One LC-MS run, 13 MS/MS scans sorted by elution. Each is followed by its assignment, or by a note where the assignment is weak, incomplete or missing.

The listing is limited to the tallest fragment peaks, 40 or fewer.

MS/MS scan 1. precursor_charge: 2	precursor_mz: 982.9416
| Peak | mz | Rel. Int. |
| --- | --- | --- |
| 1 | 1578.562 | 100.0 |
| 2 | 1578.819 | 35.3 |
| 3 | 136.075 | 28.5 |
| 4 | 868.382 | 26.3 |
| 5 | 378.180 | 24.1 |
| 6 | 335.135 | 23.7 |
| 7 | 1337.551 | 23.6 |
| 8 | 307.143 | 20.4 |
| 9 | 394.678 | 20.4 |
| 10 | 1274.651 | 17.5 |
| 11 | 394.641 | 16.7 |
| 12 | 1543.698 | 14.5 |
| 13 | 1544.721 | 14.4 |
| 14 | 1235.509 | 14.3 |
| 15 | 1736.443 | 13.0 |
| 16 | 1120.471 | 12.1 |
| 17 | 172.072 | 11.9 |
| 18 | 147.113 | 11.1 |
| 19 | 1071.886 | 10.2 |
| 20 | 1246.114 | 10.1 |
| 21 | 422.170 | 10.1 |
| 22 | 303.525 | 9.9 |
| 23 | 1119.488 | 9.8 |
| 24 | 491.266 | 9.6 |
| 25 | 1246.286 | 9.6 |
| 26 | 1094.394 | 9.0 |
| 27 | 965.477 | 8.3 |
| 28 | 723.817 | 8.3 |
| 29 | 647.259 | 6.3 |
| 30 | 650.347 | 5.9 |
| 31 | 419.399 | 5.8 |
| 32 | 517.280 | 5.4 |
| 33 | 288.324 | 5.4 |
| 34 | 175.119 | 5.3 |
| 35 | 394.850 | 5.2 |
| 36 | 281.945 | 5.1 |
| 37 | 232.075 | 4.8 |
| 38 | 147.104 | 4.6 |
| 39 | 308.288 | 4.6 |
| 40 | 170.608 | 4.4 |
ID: NGYSPVLDC(cam)HTAHIAC(cam)K and a sodium ion in place of a proton (+21.982 Da), position not fixed by the fragments (fairly confident)
Fragment ions: 136.075 is immonium Y, 147.113 is y1, 172.072 is b2, 307.143 is y2, 335.135 is b3, 378.180 is y3, 422.170 is b4, 491.266 is y4, 868.382 is b8, 1337.551 is b12, 1543.698 is y13

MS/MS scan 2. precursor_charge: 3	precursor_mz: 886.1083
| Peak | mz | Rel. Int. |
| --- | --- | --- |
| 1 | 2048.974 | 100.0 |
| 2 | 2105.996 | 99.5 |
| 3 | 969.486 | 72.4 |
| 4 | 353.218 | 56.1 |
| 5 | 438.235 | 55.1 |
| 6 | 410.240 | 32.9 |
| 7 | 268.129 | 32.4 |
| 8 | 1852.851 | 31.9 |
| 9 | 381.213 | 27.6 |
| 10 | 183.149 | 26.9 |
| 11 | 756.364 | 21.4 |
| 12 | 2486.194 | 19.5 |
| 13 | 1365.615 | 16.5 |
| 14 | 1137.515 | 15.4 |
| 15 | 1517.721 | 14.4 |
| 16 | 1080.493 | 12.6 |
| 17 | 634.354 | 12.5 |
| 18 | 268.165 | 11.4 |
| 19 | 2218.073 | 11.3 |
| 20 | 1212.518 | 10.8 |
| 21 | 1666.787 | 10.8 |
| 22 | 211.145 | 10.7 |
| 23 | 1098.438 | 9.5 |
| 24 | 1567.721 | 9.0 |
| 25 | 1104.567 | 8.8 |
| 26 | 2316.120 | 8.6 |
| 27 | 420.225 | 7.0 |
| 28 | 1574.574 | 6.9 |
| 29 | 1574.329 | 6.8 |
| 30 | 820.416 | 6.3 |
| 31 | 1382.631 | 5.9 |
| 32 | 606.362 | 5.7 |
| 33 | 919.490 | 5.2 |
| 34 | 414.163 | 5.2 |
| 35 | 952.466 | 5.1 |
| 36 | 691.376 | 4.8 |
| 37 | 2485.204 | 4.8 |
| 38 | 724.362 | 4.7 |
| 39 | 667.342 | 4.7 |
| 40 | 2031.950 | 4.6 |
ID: GIP(ox)GPLGPVGEVGQP(ox)GQDGRP(ox)GPQGER (doubtful) or GIPGP(ox)LGPVGEVGQP(ox)GQDGRP(ox)GPQGER (doubtful)
Fragment ions (best match): 183.149 is int. PL-CO, 211.145 is int. PL, 268.129 is int. P(ox)GP, 268.165 is int. GPL, 381.213 is int. IP(ox)GP, 410.240 is a5, 414.163 is int. P(ox)GQD, 420.225 is b5-H2O, 438.235 is b5, 756.364 is y7, 952.466 is y9-NH3, 969.486 is y9, 1365.615 is y13-NH3, 1382.631 is y13, 1567.721 is y15, 1666.787 is y16, 1852.851 is y18, 2031.950 is y20-NH3, 2048.974 is y20, 2105.996 is y21, 2316.120 is y23, 2486.194 is y25

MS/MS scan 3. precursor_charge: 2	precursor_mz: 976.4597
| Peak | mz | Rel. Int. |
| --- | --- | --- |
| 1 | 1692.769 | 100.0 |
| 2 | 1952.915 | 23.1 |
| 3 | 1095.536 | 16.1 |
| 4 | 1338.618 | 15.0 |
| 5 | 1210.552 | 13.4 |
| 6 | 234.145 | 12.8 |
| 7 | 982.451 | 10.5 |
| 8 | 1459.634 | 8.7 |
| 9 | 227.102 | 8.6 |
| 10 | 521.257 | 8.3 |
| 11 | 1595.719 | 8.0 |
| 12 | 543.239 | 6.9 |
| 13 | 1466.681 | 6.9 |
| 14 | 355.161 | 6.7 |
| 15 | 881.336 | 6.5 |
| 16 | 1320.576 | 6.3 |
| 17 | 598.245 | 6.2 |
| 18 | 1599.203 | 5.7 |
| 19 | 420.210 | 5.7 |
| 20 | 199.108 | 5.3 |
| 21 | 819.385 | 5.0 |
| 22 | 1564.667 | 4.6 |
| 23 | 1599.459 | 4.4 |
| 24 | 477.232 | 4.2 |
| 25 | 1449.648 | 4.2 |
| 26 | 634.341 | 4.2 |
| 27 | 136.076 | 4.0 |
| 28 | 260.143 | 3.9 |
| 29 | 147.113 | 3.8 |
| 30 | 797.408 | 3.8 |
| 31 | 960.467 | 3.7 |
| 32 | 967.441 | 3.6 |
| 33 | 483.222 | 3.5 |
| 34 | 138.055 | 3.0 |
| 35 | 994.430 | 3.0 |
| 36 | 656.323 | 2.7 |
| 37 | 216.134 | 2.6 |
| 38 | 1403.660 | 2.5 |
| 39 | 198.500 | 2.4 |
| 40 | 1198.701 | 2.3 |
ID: MKPEQQDIYYITGESK with a sodium ion in place of a proton (+21.982 Da) (unlocalised) (fairly confident)
Fragment ions: 136.076 is immonium Y, 147.113 is y1, 199.108 is int. PE-CO, 216.134 is y2-H2O, 227.102 is int. PE, 234.145 is y2, 260.143 is b2, 355.161 is int. PEQ, 420.210 is y4, 483.222 is int. PEQQ, 521.257 is y5, 634.341 is y6, 797.408 is y7, 960.467 is y8, 1210.552 is y10, 1338.618 is y11, 1449.648 is y12-NH3, 1466.681 is y12, 1595.719 is y13, 1692.769 is y14

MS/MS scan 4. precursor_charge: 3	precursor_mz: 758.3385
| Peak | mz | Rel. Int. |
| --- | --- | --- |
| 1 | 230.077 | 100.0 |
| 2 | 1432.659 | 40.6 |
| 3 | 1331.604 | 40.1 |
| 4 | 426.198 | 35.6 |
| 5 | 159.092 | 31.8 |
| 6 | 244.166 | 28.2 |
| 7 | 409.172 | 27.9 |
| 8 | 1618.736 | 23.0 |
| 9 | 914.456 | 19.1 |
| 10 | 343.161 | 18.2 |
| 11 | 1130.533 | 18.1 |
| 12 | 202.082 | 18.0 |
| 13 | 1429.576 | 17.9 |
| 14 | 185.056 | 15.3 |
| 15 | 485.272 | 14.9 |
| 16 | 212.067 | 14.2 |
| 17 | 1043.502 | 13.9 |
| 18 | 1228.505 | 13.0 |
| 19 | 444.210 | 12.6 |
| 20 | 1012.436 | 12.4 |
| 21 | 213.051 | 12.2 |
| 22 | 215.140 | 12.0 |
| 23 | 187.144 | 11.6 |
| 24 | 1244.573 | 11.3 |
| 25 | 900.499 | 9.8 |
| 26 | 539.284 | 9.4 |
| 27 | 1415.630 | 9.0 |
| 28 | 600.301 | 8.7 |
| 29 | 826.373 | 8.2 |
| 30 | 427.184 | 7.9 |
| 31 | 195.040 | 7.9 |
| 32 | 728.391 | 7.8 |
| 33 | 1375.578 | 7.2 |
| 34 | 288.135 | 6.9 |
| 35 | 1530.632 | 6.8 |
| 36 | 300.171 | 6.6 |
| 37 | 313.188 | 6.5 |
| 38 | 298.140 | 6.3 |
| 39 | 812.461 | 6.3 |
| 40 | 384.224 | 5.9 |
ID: DNLTLWTSNSEGEKDTAS(ph)PK (confident)
Mass error: +1.8 ppm
Fragment ions: 159.092 is immonium W, 187.144 is int. LT-CO, 202.082 is a2, 212.067 is b2-H2O, 213.051 is b2-NH3, 215.140 is int. LT, 230.077 is b2, 244.166 is y2, 288.135 is int. WT, 300.171 is int. LW, 313.188 is y3-H3PO4, 343.161 is b3, 384.224 is y4-H3PO4, 426.198 is b4-H2O, 427.184 is b4-NH3, 444.210 is b4, 485.272 is y5-H3PO4, 539.284 is b5-H2O, 600.301 is y6-H3PO4, 728.391 is y7-H3PO4, 826.373 is y7, 914.456 is y9-H3PO4, 1012.436 is y9, 1043.502 is y10-H3PO4, 1130.533 is y11-H3PO4, 1228.505 is y11, 1244.573 is y12-H3PO4, 1331.604 is y13-H3PO4, 1429.576 is y13, 1432.659 is y14-H3PO4, 1530.632 is y14, 1618.736 is y15-H3PO4

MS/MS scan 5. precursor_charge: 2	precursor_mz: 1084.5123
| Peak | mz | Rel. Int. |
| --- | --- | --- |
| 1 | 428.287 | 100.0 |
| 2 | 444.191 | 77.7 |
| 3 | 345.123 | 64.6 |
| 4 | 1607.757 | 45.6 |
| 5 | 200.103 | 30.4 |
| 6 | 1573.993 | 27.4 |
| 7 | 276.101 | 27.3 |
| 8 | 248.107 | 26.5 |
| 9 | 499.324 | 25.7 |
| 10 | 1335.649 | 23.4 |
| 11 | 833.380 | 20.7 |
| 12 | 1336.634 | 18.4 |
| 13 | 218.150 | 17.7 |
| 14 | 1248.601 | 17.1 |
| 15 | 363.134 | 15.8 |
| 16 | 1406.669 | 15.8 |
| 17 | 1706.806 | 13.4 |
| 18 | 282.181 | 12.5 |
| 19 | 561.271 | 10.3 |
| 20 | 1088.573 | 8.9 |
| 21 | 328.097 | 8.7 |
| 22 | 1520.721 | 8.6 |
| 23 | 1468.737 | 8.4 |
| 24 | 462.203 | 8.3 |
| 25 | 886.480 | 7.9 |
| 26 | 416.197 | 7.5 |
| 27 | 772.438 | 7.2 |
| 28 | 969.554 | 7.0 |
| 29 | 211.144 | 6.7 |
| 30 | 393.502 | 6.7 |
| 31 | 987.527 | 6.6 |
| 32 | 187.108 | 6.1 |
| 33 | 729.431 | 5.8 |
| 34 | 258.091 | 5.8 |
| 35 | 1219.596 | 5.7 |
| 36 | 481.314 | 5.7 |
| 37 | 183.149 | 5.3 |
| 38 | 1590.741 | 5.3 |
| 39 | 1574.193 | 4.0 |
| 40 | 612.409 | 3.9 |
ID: (cam)-SMSVVSNASC(cam)TTNC(cam)LAPLAK (leaning)
Fragment ions: 183.149 is int. PL-CO, 187.108 is int. SV, 211.144 is int. PL, 218.150 is y2, 248.107 is a2, 258.091 is b2-H2O, 276.101 is b2, 282.181 is int. LAP, 345.123 is b3-H2O, 363.134 is b3, 428.287 is y4, 444.191 is b4-H2O, 462.203 is b4, 499.324 is y5, 561.271 is b5, 612.409 is y6, 772.438 is y7, 833.380 is b8, 886.480 is y8, 987.527 is y9, 1088.573 is y10, 1248.601 is y11, 1335.649 is y12, 1406.669 is y13, 1520.721 is y14, 1590.741 is y15-NH3, 1607.757 is y15, 1706.806 is y16

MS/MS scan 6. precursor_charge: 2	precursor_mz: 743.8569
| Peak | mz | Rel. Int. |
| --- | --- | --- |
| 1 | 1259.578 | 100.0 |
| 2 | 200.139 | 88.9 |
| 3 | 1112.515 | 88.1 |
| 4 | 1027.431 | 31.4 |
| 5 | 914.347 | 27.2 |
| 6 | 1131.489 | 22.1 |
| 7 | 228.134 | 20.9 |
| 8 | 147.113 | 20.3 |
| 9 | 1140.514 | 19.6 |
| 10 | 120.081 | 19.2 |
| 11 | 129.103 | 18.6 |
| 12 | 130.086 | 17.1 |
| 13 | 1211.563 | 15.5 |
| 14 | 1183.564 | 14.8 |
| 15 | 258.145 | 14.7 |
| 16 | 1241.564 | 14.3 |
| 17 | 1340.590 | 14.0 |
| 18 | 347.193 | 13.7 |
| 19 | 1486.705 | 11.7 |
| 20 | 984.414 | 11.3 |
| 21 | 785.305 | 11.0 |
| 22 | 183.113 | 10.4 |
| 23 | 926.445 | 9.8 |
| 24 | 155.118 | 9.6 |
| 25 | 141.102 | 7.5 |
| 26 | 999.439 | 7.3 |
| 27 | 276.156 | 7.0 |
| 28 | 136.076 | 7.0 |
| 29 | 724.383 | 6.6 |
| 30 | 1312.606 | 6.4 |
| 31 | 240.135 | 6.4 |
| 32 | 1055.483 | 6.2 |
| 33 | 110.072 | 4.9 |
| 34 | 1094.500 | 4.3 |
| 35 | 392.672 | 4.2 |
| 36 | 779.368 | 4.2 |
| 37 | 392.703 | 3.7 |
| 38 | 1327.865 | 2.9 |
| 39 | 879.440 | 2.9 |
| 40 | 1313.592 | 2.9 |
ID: NIFGESDELIAEK + a sodium ion in place of a proton (+21.982 Da) (site open) (fairly confident)
Fragment ions: 120.081 is immonium F, 129.103 is y1-H2O, 130.086 is y1-NH3, 147.113 is y1, 200.139 is a2, 228.134 is b2, 258.145 is y2-H2O, 276.156 is y2, 347.193 is y3, 785.305 is b7, 914.347 is b8, 926.445 is y8, 999.439 is a9, 1027.431 is b9, 1055.483 is y9, 1094.500 is y10-H2O, 1112.515 is y10, 1140.514 is b10, 1183.564 is a11, 1211.563 is b11, 1241.564 is y11-H2O, 1259.578 is y11, 1312.606 is a12, 1340.590 is b12, 1486.705 is p

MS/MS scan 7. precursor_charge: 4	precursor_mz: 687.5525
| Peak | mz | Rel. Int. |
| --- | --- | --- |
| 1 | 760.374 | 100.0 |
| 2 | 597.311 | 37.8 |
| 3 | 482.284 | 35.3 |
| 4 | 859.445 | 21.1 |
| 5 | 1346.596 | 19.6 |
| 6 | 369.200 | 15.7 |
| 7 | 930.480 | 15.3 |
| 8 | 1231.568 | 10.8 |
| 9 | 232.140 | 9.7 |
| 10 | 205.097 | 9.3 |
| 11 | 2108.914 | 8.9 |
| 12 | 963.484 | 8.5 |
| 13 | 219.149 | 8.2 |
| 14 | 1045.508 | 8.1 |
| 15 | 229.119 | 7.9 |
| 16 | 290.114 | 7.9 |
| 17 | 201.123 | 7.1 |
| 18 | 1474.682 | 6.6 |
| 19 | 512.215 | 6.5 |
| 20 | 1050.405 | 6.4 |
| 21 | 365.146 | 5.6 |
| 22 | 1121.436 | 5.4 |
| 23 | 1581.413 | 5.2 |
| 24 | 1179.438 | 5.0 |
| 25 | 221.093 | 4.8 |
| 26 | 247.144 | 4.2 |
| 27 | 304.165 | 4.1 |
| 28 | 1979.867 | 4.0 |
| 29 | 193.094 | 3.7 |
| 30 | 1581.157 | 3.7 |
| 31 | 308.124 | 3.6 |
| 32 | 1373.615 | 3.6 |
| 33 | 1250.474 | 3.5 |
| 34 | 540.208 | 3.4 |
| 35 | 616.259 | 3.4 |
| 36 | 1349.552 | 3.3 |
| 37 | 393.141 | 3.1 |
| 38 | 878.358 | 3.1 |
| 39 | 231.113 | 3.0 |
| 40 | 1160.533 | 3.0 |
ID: N(deam)GYGFVEFDNEKDADDAVYDLHGR (fairly confident)
Mass error: +0.9 ppm
Fragment ions: 201.123 is int. VE-CO, 205.097 is int. GF, 219.149 is int. FV-CO, 221.093 is int. GY, 229.119 is int. VE, 232.140 is y2, 247.144 is int. FV, 304.165 is int. GFV, 308.124 is a3, 365.146 is a4, 369.200 is y3, 393.141 is b4, 482.284 is y4, 512.215 is a5, 540.208 is b5, 597.311 is y5, 760.374 is y6, 859.445 is y7, 930.480 is y8, 1045.508 is y9, 1160.533 is y10, 1231.568 is y11, 1346.596 is y12, 1474.682 is y13, 1979.867 is y17, 2108.914 is y18

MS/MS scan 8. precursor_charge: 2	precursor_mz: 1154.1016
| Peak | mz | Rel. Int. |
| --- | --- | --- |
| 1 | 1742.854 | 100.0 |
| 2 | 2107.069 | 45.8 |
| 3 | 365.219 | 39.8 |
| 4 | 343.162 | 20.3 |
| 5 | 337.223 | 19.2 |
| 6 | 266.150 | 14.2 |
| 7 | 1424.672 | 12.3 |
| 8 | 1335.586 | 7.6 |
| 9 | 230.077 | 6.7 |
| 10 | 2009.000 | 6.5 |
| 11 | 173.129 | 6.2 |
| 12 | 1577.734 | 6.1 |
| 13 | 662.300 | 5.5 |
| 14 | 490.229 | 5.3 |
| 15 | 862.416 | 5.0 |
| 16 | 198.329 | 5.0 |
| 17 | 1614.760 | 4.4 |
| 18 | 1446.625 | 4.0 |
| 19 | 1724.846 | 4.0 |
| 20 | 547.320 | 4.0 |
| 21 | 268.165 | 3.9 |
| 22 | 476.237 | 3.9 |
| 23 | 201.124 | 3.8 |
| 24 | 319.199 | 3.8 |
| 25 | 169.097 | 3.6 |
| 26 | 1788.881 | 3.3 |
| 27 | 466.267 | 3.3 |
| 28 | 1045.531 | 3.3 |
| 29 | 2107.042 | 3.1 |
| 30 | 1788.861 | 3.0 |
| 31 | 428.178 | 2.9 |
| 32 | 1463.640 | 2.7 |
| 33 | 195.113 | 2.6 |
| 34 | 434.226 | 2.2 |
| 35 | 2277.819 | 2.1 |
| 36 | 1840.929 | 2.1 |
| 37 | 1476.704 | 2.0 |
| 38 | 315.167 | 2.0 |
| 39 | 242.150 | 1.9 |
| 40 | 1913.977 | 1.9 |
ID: TVPPAVPGITFLSGGQSELDATK + a sodium ion in place of a proton (+21.982 Da) (site open) (tentative)
Fragment ions: 169.097 is int. PA, 173.129 is a2, 195.113 is int. PP, 201.124 is b2, 266.150 is int. PPA, 268.165 is int. PAV, 315.167 is int. LSGG, 319.199 is y3, 365.219 is int. VPPA, 434.226 is y4, 466.267 is b5, 547.320 is b6-H2O, 1045.531 is y21-NH3²⁺, 1724.846 is y17-H2O, 1742.854 is y17, 2107.069 is y21

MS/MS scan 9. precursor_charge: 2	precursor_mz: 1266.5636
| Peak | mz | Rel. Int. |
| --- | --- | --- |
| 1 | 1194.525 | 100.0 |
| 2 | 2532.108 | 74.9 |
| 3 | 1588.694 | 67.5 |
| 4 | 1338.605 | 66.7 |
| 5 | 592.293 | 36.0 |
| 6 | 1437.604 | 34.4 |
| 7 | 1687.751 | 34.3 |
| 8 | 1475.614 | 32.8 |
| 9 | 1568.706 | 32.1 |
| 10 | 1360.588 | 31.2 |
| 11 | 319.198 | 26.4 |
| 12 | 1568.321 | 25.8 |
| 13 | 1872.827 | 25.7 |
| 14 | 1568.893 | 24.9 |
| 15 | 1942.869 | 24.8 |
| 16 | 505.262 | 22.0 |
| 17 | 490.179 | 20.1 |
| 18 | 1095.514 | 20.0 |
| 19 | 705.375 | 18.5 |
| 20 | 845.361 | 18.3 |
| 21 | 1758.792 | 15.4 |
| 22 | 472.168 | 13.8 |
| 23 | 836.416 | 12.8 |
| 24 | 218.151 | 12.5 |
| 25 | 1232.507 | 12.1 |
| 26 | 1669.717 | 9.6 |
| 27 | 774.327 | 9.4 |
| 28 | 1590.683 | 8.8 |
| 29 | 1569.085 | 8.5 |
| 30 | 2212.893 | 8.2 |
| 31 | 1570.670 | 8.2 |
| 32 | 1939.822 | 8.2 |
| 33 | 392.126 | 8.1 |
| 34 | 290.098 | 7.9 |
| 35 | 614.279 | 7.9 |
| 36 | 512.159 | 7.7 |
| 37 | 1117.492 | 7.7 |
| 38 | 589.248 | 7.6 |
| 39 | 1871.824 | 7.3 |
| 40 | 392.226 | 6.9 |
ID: AESSDVANAVLDGADC(cam)VMLSGETAK, carrying a sodium ion in place of a proton (+21.982 Da) at an undetermined site (fairly confident)
Fragment ions: 218.151 is y2, 290.098 is int. SSD, 319.198 is y3, 472.168 is b5-H2O, 490.179 is b5, 505.262 is y5, 589.248 is b6, 592.293 is y6, 705.375 is y7, 774.327 is b8, 836.416 is y8, 845.361 is b9, 1095.514 is y10, 1194.525 is b12, 1338.605 is y13, 1437.604 is b15, 1475.614 is y14, 1570.670 is y15-H2O, 1588.694 is y15, 1687.751 is y16, 1758.792 is y17, 1872.827 is y18, 2532.108 is p

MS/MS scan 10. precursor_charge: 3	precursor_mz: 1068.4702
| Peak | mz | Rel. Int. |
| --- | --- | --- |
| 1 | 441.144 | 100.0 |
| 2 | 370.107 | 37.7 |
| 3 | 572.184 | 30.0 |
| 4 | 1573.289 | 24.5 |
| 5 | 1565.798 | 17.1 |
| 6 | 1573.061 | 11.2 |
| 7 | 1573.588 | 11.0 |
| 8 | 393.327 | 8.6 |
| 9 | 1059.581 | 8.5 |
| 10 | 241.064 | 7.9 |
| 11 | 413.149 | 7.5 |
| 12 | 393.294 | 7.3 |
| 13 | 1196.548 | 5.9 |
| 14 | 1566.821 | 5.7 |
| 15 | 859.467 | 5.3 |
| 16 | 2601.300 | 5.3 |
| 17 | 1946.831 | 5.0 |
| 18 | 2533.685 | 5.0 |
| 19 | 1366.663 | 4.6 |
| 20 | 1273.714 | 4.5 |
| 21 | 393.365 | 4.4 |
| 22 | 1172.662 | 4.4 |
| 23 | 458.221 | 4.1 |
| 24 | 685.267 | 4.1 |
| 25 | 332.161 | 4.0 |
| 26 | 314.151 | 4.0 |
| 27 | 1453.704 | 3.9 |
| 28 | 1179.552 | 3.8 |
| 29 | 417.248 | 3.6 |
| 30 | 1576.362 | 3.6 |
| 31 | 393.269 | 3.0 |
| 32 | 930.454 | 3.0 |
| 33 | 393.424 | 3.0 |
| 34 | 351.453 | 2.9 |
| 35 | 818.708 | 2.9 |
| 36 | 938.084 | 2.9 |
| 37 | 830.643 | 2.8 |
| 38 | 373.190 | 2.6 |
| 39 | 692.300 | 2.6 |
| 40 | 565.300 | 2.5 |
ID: C(pyrocam)PEAMLQPSFLGM(ox)EC(cam)SGIHETTYSSIMK (doubtful)
Fragment ions: 241.064 is b2, 314.151 is int. PSF-H2O, 332.161 is int. PSF, 370.107 is b3, 373.190 is int. MLQ, 413.149 is a4, 441.144 is b4, 565.300 is y5, 572.184 is b5, 685.267 is b6, 930.454 is y8, 1196.548 is y10, 1366.663 is y12, 1453.704 is y13, 1946.831 is y17

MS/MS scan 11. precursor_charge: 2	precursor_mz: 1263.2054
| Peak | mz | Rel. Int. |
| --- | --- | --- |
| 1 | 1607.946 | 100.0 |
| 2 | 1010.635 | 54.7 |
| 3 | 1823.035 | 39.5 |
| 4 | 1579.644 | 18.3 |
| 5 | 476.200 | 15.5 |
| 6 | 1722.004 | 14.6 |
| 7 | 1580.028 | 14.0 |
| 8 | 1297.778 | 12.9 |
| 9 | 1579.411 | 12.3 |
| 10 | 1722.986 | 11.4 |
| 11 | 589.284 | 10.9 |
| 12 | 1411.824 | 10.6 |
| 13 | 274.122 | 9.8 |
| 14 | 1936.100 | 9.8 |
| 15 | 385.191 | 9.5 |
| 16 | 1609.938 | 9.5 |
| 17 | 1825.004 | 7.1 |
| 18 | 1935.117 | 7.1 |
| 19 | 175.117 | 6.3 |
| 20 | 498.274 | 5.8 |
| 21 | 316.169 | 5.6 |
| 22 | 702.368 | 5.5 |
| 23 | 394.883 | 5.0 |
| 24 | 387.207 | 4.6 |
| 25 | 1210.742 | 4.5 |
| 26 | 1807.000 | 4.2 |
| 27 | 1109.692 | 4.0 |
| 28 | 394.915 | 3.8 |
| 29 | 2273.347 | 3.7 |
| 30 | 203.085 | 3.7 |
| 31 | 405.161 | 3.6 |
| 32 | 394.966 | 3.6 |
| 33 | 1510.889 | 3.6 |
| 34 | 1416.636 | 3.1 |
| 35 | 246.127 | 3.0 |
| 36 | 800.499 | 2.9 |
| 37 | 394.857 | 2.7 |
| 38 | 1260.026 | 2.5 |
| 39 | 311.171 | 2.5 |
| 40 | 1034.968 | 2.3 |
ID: AMIC(cam)IITNPVNSTVPIAAEILKR isolated at M+1 (confident)
Fragment ions: 175.117 is y1, 203.085 is b2, 246.127 is int. IC(cam)-CO, 274.122 is int. IC(cam), 311.171 is int. NPV, 316.169 is b3, 387.207 is int. IC(cam)I, 405.161 is int. MIC(cam), 476.200 is b4, 589.284 is b5, 702.368 is b6, 800.499 is y7, 1010.635 is y9, 1109.692 is y10, 1210.742 is y11, 1297.778 is y12, 1411.824 is y13, 1510.889 is y14, 1607.946 is y15, 1722.004 is y16, 1823.035 is y17, 1936.100 is y18

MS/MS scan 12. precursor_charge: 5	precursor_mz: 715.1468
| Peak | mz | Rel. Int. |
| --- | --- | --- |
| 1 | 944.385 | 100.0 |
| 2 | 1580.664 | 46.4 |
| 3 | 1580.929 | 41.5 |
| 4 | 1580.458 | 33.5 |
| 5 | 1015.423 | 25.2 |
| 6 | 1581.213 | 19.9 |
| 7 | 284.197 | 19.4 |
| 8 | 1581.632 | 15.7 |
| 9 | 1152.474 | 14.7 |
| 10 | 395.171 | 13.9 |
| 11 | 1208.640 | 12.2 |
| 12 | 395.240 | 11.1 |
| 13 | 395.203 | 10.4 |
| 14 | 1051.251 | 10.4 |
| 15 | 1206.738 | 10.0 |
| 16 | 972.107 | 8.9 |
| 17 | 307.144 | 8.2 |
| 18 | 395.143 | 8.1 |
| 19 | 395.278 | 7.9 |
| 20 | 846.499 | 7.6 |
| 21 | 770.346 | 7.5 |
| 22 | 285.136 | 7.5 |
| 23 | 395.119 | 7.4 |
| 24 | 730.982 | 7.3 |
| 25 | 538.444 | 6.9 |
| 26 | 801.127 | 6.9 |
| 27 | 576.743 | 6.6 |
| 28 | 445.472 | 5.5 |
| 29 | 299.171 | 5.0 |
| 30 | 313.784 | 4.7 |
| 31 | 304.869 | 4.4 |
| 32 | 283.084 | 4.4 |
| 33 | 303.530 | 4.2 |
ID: LVALNFDEIVNNEEKDVMVVFHAPWC(cam)GHC(cam)K isolated at M+1 (tentative)
Fragment ions: 284.197 is b3, 299.171 is int. ALN, 307.144 is y2, 576.743 is y9²⁺, 944.385 is y7, 1015.423 is y8, 1152.474 is y9

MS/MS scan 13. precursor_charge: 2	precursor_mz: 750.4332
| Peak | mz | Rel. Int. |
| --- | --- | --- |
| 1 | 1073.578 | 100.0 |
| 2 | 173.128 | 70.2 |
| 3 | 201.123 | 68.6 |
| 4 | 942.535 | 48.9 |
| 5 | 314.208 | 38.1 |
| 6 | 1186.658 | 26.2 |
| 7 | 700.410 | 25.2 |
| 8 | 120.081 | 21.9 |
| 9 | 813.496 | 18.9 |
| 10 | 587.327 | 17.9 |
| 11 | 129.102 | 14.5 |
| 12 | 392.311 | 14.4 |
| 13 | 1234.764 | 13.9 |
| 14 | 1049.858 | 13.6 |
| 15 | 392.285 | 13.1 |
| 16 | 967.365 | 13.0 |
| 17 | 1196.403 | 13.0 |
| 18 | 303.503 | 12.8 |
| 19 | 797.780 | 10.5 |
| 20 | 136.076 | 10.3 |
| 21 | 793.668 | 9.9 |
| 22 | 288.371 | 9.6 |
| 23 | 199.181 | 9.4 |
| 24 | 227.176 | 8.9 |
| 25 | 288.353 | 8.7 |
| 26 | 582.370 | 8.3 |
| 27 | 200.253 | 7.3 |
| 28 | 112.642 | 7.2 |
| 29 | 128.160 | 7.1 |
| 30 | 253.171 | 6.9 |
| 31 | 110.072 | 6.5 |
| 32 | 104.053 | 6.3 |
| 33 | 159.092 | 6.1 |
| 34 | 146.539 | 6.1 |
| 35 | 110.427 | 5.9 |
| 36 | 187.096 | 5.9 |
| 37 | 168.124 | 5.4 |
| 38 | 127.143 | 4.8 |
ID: TVLIMELINNVAR(me) (fairly confident)
Mass error: -1.5 ppm
Fragment ions: 104.053 is immonium M, 173.128 is a2, 199.181 is int. LI-CO, 201.123 is b2, 227.176 is int. LI, 314.208 is b3, 587.327 is y5, 700.410 is y6, 813.496 is y7, 942.535 is y8, 1073.578 is y9, 1186.658 is y10

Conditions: Derived from Schistosoma mansoni. The proteins were cleaved with trypsin.